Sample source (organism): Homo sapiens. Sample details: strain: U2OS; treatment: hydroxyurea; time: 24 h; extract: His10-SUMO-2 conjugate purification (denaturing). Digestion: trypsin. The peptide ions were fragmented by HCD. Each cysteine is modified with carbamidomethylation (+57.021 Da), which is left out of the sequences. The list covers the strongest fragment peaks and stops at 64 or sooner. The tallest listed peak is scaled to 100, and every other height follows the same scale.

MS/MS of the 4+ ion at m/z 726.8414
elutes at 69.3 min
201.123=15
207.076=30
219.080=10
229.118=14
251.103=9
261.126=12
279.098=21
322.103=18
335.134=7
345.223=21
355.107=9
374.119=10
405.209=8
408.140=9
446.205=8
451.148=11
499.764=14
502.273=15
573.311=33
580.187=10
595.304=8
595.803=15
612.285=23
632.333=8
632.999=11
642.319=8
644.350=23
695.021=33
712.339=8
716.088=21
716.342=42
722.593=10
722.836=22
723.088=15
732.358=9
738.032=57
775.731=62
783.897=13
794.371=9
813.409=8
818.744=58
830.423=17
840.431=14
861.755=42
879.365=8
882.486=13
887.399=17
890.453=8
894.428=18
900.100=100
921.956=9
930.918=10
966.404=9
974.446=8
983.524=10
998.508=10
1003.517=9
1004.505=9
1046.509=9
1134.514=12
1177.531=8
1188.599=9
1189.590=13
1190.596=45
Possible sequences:
#1 (+43.01)-YDEELEGERPHSFRLEQGGTADGLR: highly likely
Explained intensity: 43% | Source protein: U4/U6.U5 tri-snRNP-associated protein 1 (SART1, O43290) | Protein positions: 337-361 | Organism: Homo sapiens | Measured neutral mass: 2903.336 Da | Stretches of unproven order: G7-E8, R9-G19, T20-D22, G23-R25
Peaks accounted for: 207.076 b1 | 322.103 b2 | 345.223 y3 | 374.119 int DEE | 451.148 b3 | 580.187 b4 | 632.333 y6 | 632.999 y17+++ | 695.021 y19+++ | 722.593 p-NH3++++ | 738.032 y20+++ | 775.731 y21+++ | 813.409 y15-H2O++ | 818.744 y22+++ | 861.755 y23+++ | 900.100 y24+++ | 1004.505 y18-H2O++